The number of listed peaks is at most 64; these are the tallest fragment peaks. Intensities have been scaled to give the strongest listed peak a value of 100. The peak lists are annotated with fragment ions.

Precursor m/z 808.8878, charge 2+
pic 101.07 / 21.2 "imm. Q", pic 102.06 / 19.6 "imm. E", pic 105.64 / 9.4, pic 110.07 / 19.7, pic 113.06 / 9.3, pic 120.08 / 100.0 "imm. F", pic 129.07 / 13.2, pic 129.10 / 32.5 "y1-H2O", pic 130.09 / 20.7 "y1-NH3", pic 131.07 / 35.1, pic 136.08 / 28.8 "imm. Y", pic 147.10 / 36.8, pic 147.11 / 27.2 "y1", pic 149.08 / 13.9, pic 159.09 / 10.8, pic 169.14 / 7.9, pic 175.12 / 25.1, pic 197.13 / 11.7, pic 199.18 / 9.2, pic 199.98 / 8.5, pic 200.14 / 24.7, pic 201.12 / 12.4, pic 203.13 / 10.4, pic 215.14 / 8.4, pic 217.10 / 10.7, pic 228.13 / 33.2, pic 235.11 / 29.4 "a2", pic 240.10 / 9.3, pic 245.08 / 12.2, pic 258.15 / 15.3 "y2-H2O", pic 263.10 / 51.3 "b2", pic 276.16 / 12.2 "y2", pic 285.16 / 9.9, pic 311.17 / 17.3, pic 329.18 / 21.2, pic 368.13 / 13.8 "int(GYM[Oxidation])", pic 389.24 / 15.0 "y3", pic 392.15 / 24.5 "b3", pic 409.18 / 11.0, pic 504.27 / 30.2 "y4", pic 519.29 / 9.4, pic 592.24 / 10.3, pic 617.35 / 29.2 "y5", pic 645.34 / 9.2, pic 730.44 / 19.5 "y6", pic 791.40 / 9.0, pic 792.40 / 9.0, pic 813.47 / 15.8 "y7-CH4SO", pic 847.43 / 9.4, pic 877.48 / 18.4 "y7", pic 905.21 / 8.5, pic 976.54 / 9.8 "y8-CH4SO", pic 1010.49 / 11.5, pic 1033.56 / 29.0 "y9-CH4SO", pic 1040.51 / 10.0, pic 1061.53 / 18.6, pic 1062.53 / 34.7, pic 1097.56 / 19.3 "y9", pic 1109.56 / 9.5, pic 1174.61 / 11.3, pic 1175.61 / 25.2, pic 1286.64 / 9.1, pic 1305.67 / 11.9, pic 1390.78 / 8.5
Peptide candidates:
1. FDEQGYM[Oxidation]ILDLEK	90%
Elemental formula: C72H109N15O25S
Monoisotopic mass: 1615.7440 Da
Error: +10.6 ppm
Matched intensity: 49%
Organism: Saccharomyces cerevisiae
Measured neutral mass: 1615.761 Da
Order not shown by the fragments: F1-D2, G5-Y6

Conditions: The sample was obtained from Saccharomyces cerevisiae. Protease used: trypsin. Tandem mass spectra were obtained by HCD.